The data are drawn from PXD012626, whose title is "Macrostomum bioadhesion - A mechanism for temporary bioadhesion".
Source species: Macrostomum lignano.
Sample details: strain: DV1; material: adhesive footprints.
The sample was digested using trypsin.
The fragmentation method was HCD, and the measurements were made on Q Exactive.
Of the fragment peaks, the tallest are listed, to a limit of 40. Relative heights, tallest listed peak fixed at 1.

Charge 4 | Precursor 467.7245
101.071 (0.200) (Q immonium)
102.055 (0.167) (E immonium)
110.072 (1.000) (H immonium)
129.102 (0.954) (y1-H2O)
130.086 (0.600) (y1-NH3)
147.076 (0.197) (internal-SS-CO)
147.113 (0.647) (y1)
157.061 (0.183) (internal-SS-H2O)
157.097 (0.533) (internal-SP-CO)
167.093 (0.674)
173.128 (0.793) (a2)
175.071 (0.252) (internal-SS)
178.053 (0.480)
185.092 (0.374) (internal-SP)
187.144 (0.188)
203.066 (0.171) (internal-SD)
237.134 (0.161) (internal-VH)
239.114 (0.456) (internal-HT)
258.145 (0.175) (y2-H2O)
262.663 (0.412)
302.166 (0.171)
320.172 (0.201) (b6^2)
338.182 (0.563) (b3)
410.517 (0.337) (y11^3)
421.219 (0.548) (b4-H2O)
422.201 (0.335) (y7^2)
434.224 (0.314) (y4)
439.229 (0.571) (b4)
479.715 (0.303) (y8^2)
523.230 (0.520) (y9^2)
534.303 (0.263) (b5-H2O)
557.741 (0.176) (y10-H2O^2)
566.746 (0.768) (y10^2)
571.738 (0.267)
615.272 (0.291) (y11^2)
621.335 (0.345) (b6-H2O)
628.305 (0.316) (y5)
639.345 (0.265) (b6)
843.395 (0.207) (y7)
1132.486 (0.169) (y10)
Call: TVHTLSPSSDSQH[Carbamidomethyl]GTEK
ID confidence: likely, 75%
Other candidates: none close
Precursor neutral mass: 1866.869 Da